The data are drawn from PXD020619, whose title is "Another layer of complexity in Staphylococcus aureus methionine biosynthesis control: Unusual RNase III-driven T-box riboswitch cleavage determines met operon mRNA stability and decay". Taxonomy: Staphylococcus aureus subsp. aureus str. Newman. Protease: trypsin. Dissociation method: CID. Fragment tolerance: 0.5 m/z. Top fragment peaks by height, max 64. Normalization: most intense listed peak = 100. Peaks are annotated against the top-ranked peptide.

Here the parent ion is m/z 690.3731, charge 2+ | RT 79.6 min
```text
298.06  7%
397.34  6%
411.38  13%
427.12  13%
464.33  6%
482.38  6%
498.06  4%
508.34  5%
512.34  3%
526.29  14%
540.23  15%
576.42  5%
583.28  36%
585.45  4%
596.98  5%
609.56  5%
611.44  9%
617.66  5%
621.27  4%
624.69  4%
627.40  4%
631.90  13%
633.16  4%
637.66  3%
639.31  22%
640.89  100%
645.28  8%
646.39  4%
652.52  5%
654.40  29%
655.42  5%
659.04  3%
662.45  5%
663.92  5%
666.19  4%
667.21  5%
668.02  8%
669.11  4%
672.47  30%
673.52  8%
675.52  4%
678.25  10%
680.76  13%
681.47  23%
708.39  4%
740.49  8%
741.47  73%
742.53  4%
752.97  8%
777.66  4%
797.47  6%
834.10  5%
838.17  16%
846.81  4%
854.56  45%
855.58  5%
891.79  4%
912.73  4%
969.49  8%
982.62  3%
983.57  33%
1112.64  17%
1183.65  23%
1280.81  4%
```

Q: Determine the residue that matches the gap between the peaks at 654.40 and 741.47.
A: A gap of 87.07 fits serine (S), residue mass 87.03.

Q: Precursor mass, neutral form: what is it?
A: 1378.732 Da, which is the difference m/z − 1.00728 multiplied by 2.

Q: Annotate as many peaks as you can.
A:
397.34	b4
411.38	y3
526.29	b5 or y4
583.28	y5
611.44	a6
621.27	b6-H2O
631.90	y12-H2O(2+)
639.31	b6
640.89	y12(2+)
654.40	y6
655.42	y6 13C
681.47	p-H2O(2+)
708.39	b7-H2O
741.47	y7
742.53	y7 13C
797.47	b8
854.56	y8
855.58	y8 13C
969.49	b10
983.57	y9
1112.64	y10
1183.65	y11
1280.81	y12

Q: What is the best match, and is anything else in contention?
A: VPAEEISAGDIIR[+10.0083]
Reliability: almost certain, 99%
Lower-ranked matches: none close

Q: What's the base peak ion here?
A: The signal at m/z 640.89 corresponds to y12(2+), namely the last 12 residues (PAEEISAGDIIR), charge 2+.

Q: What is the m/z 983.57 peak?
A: The annotation at m/z 983.57 is y9, which stands for the last 9 residues (EISAGDIIR), charge 1+.

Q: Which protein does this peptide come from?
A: Uncharacterized protein (NWMN_1528, A0A0H3K8V5), residues 69 to 81.